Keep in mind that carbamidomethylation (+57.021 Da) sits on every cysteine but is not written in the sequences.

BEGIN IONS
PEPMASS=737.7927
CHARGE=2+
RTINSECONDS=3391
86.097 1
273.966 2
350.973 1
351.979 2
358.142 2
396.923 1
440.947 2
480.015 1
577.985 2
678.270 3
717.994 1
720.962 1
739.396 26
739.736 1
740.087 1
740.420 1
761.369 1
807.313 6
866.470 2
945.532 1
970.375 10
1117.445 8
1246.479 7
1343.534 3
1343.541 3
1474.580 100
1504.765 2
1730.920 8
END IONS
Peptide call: MPEFYECNCPK
Est. probability: 0.99
PTMs: only the fixed ones; Theoretical neutral mass: 1473.5727 Da; Precursor error: -1.3 ppm; Share of listed intensity explained: 69%; Cleavages seen: 6 of 10; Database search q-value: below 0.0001; Protein match: Leucine--tRNA ligase (leuS, A0A448BYR2); Taxon: Pseudomonas fluorescens; Measured neutral mass: 1473.571 Da; Residues the ladder does not order: C7-K11
Ion assignments: 678.270 [y5] | 807.313 [y6] | 970.375 [y7] | 1117.445 [y8] | 1246.479 [y9] | 1343.541 [y10] | 358.142 [b3] | 1474.580 [prec]

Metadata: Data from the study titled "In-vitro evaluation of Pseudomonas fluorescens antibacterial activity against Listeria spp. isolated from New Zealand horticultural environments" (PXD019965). Sample organism: Pseudomonas fluorescens. The sample: material: cells; medium: BHI broth; time: 24 h growth; extract: whole-cell lysate, tryptic digest. Digestion of the proteins employed trypsin. Which instrument? TripleTOF 6600.